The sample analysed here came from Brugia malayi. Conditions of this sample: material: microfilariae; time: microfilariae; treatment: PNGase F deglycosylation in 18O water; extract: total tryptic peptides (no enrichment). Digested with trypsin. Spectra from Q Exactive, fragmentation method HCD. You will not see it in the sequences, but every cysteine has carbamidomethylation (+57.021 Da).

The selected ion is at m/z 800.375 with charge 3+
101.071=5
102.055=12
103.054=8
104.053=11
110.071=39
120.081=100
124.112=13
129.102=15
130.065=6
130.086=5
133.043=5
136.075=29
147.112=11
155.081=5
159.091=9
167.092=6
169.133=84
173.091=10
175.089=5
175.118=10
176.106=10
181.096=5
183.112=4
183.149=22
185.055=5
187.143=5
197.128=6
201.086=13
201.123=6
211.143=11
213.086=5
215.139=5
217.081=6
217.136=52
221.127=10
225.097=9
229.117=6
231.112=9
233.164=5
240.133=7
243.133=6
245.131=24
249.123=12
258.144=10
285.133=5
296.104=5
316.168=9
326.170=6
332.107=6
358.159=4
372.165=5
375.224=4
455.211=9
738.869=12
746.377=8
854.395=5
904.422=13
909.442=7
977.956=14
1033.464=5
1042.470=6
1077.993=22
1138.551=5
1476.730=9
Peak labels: [(147.112, "y1"), (375.224, "y3"), (746.377, "y6"), (909.442, "y7"), (1476.730, "y12"), (738.869, "y12²⁺"), (904.422, "y15²⁺"), (977.956, "y16²⁺"), (1042.470, "y17²⁺"), (1077.993, "y18²⁺"), (245.131, "b2"), (316.168, "b3"), (129.102, "y1-H2O"), (130.086, "y1-NH3"), (258.144, "y2-H2O"), (1033.464, "y17-H2O²⁺"), (217.136, "a2"), (173.091, "internal-AE-CO"), (183.149, "internal-PL-CO"), (201.086, "internal-AE"), (201.123, "internal-DL-CO"), (211.143, "internal-PL"), (213.086, "internal-DP"), (215.139, "internal-LE-CO"), (217.081, "internal-TD"), (221.127, "internal-FT-CO"), (225.097, "internal-SH"), (229.117, "internal-DL"), (231.112, "internal-FT-H2O"), (243.133, "internal-LE"), (249.123, "internal-FT"), (285.133, "internal-HF"), (326.170, "internal-DPL"), (332.107, "internal-TDD"), (358.159, "internal-LED"), (372.165, "internal-SHF"), (455.211, "internal-DPLE"), (102.055, "imm E"), (104.053, "imm M"), (110.071, "imm H"), (120.081, "imm F"), (136.075, "imm Y")]
Sequences that fit:
1. LMAEFTDDPLEDLYSHFVEK 0.90
Modified residues: none; Calculated monoisotopic mass: 2398.1039 Da; Intensity explained: 73%; Protein match: Bm7169, isoform g; Bm7169, isoform h (Bm7169, A0A4E9FUD2); Measured neutral mass: 2398.103 Da